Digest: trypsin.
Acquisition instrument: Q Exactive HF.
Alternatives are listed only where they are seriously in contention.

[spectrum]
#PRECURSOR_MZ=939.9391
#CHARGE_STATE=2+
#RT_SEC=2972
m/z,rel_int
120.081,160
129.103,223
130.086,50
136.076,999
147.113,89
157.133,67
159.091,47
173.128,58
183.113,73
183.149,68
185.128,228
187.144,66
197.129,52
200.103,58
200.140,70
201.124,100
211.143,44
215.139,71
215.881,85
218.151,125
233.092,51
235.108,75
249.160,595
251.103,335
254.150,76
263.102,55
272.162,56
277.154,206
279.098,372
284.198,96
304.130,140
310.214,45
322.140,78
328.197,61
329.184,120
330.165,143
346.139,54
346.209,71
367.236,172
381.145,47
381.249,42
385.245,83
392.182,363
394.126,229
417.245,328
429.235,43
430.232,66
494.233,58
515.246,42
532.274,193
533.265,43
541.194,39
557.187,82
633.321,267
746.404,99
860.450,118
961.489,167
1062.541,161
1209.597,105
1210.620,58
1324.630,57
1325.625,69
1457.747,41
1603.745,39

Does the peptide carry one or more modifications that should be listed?
No modification to report.

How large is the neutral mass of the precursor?
1877.864 Da = 2 × (m/z − 1.00728).

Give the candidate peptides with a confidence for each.
- IYDYDFTTNLTDAQAK (prob. 0.99)

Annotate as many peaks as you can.
136.08 [Imm-Y], 249.16 [a2], 279.10 [internal YD], 392.18 [b3], 251.10 [internal YD-CO], 417.25 [y4], 633.32 [y6], 394.13 [internal DYD], 129.10 [y1-H2O], 277.15 [b2], 532.27 [y5], 961.49 [y9], 1062.54 [y10], 120.08 [Imm-F], 330.17 [internal LTD], 218.15 [y2], 329.18 [y3-NH3], 860.45 [y8], 1209.60 [y11], 201.12 [y2-NH3], 746.40 [y7], 147.11 [y1], 557.19 [internal YDYD], 235.11 [internal DF-CO], 346.21 [y3], 215.14 [internal LT], 200.14 [y2-H2O], 1325.63 [y12 M+1], 187.14 [internal LT-CO], 430.23 [internal TTNL], 328.20 [y3-H2O], 200.10 [internal AQ], 1324.63 [y12], 263.10 [internal DF], 197.13 [internal LT-H2O], 130.09 [y1-NH3], 515.25 [y5-NH3], 541.19 [internal DYDF]

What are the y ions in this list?
y1, y2, y3, y4, y5, y6, y7, y8, y9, y10, y11 and y12.

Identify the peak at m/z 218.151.
The peak at m/z 218.151 is assigned to y2, which represents the last 2 residues (AK), charge 1+.

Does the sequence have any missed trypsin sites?
Missed sites: 0.